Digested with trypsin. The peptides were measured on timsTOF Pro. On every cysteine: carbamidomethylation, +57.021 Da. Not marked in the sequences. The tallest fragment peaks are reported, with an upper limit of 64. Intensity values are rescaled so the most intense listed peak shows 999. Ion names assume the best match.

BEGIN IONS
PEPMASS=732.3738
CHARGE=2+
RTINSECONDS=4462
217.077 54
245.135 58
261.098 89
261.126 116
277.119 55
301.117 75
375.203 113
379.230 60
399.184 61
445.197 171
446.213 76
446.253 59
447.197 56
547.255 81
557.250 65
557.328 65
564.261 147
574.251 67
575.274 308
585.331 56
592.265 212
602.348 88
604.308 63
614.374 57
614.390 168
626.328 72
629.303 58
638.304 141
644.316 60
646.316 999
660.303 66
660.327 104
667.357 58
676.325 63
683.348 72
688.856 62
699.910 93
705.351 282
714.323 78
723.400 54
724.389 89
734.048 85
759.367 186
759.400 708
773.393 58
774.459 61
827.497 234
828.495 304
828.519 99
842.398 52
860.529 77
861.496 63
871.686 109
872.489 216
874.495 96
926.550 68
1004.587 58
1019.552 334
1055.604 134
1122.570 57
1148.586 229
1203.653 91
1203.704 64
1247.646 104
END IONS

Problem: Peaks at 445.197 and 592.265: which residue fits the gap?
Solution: The gap comes to 147.068. The residue that fits is phenylalanine (F), residue mass 147.068.

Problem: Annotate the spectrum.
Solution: [(375.203, "y3 +AER"), (575.274, "y5 +EA"), (646.316, "y6 +A"), (759.400, "y7 +L"), (872.489, "y8 +L"), (1019.552, "y9 +F"), (1148.586, "y10 +E"), (1247.646, "y11 +V"), (688.856, "y12++ +E"), (445.197, "b4"), (592.265, "b5 +F"), (705.351, "b6 +L"), (574.251, "b5-H2O"), (277.119, "internal EF")]

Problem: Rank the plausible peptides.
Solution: SEVEFLLAEAAER, confident, 99%